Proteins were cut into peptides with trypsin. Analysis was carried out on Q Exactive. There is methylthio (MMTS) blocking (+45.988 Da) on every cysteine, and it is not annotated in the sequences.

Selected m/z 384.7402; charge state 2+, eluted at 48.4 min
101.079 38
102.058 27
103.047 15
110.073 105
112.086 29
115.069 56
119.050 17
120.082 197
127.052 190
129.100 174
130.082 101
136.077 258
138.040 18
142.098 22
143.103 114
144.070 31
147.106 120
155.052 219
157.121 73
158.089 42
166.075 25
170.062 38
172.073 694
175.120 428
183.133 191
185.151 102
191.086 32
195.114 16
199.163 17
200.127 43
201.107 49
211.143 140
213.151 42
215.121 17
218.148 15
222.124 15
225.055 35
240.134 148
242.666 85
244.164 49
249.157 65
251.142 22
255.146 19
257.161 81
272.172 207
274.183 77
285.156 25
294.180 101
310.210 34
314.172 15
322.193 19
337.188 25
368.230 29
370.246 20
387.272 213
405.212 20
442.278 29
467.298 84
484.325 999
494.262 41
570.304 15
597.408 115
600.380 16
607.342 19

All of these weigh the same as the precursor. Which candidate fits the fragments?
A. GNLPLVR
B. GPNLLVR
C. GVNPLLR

A
The number of matched b and y ions is 7 for A, 3 for B and 1 for C.

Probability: 98%
What each peak is:
y1: 175.120
y3: 387.272
y4: 484.325
y4(2+): 242.666
y5: 597.408
b2: 172.073
b3: 285.156
y3-17: 370.246
y4-17: 467.298
a3: 257.161
int. LP: 211.143
imm(R-17): 112.086